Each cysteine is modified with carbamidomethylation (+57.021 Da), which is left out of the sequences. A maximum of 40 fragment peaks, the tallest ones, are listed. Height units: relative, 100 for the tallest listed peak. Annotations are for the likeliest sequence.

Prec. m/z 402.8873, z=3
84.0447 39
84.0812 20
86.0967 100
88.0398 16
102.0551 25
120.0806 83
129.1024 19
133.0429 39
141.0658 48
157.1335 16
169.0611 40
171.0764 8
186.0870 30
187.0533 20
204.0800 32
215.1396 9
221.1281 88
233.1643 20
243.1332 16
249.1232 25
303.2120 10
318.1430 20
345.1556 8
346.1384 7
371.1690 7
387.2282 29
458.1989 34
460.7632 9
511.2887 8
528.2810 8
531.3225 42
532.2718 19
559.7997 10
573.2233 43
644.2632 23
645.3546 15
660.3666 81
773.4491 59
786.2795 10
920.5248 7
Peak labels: 303.2120 is y2+ +RK, 531.3225 is y4+ +EV, 660.3666 is y5+ +E, 773.4491 is y6+ +L, 387.2282 is y6++, 920.5248 is y7+ +F, 460.7632 is y7++, 511.2887 is y8++ +T, 186.0870 is b2+ +AN, 129.1024 is y1-H2O+, 559.7997 is y9-NH3++, 169.0611 is b2-NH3+, 215.1396 is internal LE-CO, 221.1281 is internal TF-CO, 243.1332 is internal LE, 249.1232 is internal TF, 84.0447 is imm. E-H2O, 84.0812 is imm. K-NH3, 86.0967 is imm. L/I, 102.0551 is imm. E, 120.0806 is imm. F
Rank 1: ANTFLEEVRK
Chance of being right: 99%
Also possible: none
Formula: C53H87N15O17; Calculated monoisotopic mass: 1205.6404 Da; Bond coverage: 6 of 9; Source protein: Prothrombin (F2, P00734); Taxon: Homo sapiens; Order taken from the database: A1-N2, E7-V8, R9-K10

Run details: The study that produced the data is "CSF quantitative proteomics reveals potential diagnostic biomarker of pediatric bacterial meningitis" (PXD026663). Sample from Homo sapiens. Recorded for this sample: material: cerebrospinal fluid. Proteolysis was carried out with trypsin. Acquisition was done on Q Exactive. Processing: isotope clusters collapsed and converted to charge 1; other peaks left as measured.